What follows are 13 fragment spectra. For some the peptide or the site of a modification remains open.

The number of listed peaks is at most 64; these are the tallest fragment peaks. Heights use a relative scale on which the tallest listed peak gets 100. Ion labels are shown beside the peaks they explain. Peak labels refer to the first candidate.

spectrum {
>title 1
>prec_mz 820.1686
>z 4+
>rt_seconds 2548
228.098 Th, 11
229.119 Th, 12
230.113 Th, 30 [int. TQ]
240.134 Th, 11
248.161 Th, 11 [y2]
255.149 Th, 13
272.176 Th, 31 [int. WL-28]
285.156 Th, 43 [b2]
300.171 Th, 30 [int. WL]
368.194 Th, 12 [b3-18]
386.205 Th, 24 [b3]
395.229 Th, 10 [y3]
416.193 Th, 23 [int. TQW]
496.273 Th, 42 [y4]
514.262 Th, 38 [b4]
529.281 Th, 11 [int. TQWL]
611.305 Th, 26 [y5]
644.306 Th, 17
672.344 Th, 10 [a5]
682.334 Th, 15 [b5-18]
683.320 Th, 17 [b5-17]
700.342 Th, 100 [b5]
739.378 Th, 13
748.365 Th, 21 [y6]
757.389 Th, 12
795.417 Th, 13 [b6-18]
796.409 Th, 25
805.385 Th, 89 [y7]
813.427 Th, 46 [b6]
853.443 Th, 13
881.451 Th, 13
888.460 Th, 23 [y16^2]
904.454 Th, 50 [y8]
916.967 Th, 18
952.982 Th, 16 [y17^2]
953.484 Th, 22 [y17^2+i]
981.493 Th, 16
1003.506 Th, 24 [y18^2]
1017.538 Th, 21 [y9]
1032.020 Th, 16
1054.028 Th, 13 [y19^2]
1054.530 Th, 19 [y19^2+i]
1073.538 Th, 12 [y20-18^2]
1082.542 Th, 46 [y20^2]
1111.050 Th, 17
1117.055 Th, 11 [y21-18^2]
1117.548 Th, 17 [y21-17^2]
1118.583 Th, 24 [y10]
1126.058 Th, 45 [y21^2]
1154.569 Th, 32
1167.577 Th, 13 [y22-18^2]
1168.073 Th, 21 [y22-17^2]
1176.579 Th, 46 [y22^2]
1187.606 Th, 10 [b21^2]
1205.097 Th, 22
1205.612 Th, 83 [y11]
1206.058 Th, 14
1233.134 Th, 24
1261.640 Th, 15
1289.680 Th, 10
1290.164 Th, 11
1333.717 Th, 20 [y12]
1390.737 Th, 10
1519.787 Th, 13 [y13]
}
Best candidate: (cam)-INTQWLLTSGTTEANAWKSTLVGHDTFTK - about even

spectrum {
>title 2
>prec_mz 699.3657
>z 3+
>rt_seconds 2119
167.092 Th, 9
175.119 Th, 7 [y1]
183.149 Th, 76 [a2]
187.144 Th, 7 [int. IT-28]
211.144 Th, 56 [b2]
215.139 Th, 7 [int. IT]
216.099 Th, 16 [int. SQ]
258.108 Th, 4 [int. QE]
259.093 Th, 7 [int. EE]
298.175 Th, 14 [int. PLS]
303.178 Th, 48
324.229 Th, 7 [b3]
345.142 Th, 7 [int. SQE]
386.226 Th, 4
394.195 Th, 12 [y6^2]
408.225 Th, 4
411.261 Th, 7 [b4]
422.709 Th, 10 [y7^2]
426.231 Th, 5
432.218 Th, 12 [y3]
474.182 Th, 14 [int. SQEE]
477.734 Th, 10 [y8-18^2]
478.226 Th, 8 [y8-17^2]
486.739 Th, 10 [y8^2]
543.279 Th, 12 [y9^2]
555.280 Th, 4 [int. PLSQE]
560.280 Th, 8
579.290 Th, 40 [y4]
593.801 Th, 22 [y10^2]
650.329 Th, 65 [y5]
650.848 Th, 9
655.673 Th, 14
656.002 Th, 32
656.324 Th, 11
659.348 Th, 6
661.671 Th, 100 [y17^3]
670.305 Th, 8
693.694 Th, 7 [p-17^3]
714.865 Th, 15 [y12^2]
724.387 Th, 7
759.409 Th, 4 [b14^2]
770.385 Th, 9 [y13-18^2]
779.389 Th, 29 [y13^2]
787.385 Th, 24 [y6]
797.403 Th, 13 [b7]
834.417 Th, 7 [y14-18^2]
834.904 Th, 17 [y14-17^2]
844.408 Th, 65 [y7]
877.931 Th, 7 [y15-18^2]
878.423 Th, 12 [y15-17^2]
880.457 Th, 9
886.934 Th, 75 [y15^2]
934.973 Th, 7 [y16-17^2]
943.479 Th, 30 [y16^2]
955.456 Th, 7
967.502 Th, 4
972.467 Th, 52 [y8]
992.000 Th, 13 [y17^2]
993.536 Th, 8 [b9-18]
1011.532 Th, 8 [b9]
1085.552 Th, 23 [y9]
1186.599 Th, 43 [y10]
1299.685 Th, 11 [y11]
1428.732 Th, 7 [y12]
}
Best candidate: IPLSQEEITLQGHAFE(cam)AR - about even

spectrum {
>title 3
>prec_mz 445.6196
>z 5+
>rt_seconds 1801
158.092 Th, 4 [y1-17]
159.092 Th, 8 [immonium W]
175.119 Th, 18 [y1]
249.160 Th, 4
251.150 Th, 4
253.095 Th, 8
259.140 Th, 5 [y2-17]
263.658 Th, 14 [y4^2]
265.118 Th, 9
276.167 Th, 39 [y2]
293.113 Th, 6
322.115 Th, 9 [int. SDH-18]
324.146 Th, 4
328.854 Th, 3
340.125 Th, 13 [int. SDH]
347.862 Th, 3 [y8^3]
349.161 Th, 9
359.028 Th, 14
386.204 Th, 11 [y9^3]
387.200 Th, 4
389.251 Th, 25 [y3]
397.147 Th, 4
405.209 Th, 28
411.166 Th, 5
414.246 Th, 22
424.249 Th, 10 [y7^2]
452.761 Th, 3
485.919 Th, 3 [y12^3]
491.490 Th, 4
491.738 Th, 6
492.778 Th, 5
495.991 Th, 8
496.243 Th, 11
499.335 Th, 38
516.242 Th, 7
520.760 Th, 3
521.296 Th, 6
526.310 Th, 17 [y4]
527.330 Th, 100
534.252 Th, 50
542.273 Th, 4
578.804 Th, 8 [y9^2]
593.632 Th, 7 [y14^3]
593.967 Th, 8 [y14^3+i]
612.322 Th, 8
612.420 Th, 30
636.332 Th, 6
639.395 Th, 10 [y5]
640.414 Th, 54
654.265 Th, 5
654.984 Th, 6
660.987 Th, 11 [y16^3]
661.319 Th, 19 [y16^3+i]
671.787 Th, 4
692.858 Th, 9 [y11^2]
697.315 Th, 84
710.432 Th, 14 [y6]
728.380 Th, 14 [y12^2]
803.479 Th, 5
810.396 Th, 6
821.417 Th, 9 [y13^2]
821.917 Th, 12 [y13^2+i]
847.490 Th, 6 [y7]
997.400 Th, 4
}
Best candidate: SGVSDHWALDDH(cam)HALHLTR - less likely or SGVSDHWALDD(cam)HHALHLTR - less likely
The fragments leave the site open.

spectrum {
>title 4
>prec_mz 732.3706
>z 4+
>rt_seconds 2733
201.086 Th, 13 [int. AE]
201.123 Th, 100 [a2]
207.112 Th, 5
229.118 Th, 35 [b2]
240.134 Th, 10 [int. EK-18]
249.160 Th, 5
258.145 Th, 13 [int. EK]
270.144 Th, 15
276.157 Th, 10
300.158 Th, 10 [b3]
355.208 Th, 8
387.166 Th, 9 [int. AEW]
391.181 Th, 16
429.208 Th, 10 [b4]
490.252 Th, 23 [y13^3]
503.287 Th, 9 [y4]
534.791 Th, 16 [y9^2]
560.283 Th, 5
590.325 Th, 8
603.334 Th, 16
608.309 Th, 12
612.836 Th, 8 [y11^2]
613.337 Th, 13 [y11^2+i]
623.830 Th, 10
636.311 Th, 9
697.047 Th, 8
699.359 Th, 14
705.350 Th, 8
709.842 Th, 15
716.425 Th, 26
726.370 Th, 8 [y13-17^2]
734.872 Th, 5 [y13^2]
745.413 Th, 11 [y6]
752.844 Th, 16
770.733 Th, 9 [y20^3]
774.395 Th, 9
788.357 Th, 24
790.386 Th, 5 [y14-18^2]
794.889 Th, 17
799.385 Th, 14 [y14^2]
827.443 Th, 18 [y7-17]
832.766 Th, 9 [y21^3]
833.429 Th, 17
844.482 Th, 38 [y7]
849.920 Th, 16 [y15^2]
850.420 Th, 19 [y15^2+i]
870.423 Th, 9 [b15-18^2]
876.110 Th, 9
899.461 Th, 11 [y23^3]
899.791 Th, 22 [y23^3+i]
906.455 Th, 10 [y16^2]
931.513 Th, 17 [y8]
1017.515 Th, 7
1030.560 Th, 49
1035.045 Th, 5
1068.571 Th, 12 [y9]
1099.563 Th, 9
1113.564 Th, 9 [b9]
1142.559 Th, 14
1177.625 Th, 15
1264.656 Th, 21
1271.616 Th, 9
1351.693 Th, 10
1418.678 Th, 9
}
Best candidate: DLAEWLEKQLTEEDGVHSVIEENIK isolated at M+2 - almost certain
Modified residues: none; Chemical formula: C128H202N32O46; Intensity explained: 54%; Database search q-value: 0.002; From protein: Acetyl-CoA carboxylase 1 (ACACA, Q13085)

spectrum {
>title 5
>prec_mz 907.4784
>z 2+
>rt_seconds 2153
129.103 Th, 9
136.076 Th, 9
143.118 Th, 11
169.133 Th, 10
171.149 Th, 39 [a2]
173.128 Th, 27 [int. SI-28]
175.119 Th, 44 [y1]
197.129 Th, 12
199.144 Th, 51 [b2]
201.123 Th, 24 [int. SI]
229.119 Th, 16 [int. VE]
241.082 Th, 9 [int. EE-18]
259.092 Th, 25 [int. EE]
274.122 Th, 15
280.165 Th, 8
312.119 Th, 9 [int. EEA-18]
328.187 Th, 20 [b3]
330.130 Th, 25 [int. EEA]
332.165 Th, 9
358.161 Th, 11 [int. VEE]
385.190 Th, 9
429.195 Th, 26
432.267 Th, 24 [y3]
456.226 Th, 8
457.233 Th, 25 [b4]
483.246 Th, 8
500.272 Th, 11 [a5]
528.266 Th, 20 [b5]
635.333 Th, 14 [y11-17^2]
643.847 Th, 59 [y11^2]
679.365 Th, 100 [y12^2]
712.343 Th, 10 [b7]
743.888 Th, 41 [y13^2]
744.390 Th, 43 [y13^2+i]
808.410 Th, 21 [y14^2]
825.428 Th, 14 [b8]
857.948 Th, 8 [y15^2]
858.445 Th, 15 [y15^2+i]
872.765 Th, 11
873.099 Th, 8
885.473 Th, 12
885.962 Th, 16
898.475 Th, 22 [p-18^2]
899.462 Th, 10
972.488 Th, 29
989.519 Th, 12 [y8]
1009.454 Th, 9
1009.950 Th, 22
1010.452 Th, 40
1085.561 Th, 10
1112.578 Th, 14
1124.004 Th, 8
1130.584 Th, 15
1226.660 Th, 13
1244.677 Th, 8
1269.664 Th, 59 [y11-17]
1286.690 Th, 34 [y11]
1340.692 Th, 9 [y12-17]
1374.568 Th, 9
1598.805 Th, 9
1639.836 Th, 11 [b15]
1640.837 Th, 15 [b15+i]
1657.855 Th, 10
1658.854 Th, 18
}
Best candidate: VVEEAPSIFLD(-h2o)AETRR - about even or VVEEAPSIFLDAE(-h2o)TRR - less likely
The fragments leave the site open.

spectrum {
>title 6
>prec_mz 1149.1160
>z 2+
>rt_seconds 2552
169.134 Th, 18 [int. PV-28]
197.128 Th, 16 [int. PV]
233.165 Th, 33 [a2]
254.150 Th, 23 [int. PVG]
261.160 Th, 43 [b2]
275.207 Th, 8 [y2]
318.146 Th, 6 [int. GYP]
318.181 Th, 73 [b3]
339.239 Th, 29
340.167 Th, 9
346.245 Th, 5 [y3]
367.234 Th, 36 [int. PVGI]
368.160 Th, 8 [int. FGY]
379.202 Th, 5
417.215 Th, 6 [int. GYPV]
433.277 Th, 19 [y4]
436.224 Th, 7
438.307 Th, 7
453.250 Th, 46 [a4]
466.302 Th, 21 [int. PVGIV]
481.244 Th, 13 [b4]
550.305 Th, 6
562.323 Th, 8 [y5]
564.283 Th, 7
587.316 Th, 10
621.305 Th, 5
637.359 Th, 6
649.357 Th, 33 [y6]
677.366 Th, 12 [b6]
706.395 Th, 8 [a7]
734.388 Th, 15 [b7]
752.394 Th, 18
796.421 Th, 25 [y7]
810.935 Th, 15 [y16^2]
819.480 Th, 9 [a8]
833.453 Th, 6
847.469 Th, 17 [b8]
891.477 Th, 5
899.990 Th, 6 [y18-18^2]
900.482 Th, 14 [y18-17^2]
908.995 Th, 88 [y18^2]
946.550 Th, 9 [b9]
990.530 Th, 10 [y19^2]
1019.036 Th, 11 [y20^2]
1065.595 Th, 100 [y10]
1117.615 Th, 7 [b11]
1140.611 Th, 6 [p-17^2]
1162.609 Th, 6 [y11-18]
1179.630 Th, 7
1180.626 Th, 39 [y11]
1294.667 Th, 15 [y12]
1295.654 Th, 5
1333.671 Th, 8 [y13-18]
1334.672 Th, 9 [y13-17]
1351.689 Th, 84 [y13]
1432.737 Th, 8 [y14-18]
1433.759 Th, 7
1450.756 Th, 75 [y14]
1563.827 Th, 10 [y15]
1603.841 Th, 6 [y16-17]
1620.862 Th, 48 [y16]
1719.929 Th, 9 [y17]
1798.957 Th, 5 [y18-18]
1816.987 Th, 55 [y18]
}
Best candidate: IFGYPVGIVGNN(deam)GVLFSESAKK - highly likely
Modified residues: deamidation on N12; Chemical formula: C107H165N25O31; Error: +3.1 ppm; Intensity explained: 89%; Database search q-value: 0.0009; From protein: Methylcrotonoyl-CoA carboxylase beta chain, mitochondrial (MCCC2, Q9HCC0)

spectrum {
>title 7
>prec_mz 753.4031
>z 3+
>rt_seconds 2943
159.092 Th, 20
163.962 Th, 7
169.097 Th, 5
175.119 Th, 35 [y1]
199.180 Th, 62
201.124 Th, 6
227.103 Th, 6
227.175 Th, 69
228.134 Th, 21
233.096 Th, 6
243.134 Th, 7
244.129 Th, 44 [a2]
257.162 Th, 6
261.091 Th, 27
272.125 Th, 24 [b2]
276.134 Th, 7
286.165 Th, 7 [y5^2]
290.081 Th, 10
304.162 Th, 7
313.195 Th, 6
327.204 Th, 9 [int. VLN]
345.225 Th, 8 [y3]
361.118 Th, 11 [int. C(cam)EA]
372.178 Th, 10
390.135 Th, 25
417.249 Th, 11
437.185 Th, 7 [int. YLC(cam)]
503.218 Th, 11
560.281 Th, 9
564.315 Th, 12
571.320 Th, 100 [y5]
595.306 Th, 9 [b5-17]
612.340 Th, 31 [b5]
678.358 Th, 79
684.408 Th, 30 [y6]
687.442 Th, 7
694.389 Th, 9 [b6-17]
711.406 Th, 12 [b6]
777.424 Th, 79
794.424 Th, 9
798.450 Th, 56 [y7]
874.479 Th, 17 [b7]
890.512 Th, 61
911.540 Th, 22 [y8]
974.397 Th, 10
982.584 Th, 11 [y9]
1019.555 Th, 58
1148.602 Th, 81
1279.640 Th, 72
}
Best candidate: D(cam)VLNLVYLC(cam)EALNLPEVAR - about even or (cam)-DVLNLVYLC(cam)EALNLPEVAR - less likely
The fragments leave the site open.

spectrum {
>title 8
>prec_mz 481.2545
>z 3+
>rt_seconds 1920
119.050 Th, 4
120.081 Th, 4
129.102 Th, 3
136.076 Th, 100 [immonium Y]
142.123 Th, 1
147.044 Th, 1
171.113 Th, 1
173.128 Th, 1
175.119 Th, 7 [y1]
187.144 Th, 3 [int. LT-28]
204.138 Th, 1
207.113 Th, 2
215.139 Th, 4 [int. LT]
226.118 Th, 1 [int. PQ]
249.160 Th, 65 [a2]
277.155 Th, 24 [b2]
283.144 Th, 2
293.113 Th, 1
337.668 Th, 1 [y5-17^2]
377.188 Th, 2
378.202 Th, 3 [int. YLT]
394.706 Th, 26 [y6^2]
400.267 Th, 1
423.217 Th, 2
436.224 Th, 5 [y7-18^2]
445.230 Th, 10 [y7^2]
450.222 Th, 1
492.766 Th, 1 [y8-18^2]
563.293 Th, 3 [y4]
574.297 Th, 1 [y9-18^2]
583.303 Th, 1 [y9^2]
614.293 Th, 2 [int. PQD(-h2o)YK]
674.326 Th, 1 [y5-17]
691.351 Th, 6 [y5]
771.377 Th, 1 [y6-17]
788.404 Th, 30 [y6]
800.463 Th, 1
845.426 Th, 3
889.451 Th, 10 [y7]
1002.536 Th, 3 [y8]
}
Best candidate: YLYLTPQD(-h2o)YKR - highly likely
Modified residues: dehydration on D8; Chemical formula: C69H100N16O18; Error: +1.1 ppm; Intensity explained: 90%; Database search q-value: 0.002; From protein: Acetyl-CoA carboxylase 1 (ACACA, Q13085)

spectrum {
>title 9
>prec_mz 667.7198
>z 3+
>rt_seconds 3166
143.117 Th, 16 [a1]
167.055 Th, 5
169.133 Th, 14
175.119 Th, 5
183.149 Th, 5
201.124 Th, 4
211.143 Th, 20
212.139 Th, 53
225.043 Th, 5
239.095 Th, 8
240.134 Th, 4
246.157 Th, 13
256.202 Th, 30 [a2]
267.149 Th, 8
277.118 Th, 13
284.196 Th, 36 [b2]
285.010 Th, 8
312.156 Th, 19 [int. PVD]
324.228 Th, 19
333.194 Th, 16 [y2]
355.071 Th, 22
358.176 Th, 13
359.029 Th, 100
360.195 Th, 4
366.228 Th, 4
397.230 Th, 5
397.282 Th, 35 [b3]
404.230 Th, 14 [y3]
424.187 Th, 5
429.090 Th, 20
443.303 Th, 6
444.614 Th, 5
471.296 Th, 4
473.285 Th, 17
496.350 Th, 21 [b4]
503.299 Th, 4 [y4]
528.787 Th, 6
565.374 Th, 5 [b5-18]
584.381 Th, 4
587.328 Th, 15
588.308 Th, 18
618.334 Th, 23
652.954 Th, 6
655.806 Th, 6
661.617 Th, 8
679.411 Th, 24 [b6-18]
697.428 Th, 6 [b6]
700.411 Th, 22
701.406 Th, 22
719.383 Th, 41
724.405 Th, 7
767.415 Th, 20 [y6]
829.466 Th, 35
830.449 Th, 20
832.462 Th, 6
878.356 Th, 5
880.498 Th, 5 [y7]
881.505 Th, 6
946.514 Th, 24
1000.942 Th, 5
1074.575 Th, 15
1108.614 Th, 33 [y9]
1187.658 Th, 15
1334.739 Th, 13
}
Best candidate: (cam)-LLIVSNPVDILTYVAWK - more likely than not

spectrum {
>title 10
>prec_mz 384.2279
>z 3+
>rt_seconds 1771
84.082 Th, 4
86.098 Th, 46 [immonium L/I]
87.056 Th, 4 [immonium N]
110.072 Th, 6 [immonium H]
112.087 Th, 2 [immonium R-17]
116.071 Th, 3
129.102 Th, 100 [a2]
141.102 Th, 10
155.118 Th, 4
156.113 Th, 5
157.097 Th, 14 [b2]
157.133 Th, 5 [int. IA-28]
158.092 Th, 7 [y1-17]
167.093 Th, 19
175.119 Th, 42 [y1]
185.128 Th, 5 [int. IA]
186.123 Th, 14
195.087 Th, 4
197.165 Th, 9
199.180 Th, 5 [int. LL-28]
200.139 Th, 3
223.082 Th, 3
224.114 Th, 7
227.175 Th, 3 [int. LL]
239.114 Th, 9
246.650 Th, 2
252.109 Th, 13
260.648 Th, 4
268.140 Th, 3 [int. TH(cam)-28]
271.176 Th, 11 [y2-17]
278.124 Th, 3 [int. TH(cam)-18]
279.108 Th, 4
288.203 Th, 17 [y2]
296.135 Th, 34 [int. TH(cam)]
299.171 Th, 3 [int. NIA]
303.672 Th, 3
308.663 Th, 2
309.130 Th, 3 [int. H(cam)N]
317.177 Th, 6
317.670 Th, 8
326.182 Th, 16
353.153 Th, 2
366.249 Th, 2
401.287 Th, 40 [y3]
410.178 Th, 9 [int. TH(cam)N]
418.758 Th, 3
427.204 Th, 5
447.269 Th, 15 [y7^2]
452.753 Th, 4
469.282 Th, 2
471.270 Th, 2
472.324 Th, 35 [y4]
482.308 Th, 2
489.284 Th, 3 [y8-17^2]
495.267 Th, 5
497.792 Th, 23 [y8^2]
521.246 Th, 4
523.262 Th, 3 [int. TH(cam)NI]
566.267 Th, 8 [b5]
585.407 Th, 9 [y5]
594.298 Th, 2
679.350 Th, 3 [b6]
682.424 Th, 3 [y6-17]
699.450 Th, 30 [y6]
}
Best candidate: GVTH(cam)NIALLR - more likely than not

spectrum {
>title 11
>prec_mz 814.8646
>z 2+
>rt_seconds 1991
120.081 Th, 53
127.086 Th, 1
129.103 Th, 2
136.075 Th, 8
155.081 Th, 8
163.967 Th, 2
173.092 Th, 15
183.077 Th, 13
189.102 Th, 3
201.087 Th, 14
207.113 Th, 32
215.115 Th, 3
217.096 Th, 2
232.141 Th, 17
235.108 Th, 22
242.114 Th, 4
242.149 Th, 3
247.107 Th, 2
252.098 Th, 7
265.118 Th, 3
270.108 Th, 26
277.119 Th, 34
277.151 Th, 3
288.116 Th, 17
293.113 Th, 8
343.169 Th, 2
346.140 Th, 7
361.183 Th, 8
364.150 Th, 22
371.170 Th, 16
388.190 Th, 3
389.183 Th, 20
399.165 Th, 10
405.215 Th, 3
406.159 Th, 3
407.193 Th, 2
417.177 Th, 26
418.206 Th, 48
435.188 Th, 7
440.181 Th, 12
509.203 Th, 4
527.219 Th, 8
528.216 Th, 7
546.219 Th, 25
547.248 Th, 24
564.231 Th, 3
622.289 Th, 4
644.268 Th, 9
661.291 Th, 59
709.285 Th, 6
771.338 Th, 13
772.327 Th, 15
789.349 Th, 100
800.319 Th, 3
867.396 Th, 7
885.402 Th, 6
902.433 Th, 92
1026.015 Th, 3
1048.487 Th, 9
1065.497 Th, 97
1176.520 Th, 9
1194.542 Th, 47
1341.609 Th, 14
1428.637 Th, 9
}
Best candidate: no confident match

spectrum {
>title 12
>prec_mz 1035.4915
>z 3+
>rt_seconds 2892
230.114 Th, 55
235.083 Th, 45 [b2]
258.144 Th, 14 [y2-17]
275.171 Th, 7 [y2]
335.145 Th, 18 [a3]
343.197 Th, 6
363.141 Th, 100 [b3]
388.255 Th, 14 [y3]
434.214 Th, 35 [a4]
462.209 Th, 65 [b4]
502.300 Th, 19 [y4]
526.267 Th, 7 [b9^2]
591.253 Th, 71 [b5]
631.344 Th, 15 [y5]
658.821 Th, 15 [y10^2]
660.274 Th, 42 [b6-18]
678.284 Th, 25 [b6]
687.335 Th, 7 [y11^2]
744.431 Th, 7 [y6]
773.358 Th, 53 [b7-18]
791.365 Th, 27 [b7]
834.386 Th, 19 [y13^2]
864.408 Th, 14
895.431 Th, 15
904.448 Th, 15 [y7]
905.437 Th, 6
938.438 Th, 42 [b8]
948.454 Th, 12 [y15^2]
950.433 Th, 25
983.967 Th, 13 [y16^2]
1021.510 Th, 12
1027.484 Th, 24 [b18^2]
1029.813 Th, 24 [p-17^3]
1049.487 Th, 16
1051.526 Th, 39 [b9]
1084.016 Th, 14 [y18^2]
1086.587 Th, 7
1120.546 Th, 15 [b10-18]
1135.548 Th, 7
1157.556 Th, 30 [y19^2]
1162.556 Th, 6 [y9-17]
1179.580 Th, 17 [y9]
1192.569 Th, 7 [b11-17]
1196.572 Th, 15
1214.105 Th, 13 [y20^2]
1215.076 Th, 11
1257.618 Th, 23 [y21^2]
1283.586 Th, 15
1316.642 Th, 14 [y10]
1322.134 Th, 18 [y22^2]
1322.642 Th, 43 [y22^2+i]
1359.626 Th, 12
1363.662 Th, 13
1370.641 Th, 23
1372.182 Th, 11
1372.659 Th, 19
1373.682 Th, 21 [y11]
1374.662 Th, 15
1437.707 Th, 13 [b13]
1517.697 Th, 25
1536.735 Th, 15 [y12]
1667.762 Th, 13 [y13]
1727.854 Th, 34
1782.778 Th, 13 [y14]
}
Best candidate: HN(-nh3)QVESIFLSAIDMYGHQFC(cam)IENLQK - more likely than not

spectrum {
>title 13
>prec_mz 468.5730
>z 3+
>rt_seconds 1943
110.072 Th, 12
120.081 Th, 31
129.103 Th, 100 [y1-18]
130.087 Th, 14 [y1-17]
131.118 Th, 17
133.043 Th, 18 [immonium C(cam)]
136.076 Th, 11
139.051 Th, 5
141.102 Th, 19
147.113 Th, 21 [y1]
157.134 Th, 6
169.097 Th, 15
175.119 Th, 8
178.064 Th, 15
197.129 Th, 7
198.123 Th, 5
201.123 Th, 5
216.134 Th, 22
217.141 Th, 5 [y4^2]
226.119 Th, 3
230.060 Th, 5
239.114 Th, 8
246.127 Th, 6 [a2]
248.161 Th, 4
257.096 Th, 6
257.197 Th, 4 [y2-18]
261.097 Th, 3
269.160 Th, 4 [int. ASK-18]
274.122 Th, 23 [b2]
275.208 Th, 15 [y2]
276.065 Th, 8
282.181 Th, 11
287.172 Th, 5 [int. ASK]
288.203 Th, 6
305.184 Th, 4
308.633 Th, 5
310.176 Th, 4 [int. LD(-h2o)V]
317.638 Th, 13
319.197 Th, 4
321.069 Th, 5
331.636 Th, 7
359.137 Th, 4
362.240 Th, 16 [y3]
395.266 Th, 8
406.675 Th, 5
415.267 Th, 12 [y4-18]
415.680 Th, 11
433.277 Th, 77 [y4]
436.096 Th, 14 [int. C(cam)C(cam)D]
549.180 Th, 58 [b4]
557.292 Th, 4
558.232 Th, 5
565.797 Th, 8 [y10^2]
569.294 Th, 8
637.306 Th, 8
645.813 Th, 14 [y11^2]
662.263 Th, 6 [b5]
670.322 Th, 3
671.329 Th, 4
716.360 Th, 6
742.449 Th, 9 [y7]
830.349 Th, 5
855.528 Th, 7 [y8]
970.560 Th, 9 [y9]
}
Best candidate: IC(cam)C(cam)DLD(-h2o)VLASKK - highly likely
Modified residues: carbamidomethylation on C2, carbamidomethylation on C3 and dehydration on D6; Chemical formula: C59H102N16O19S2; Error: +1.6 ppm; Intensity explained: 57%; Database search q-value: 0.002; From protein: Propionyl-CoA carboxylase beta chain, mitochondrial (PCCB, P05166)

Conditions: Derived from Homo sapiens. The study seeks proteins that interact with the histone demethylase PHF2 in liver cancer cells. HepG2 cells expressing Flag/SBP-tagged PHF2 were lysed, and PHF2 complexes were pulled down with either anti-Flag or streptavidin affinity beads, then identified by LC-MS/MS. Conditions of this sample: strain: HepG2; material: cells; genotype: overexpression of Flag/SBP-tagged PHF2; extract: streptavidin affinity pull-down; treatment: bait: Flag/SBP-PHF2. Digest: trypsin. Peptides were fragmented with HCD and the spectra were recorded on Q Exactive.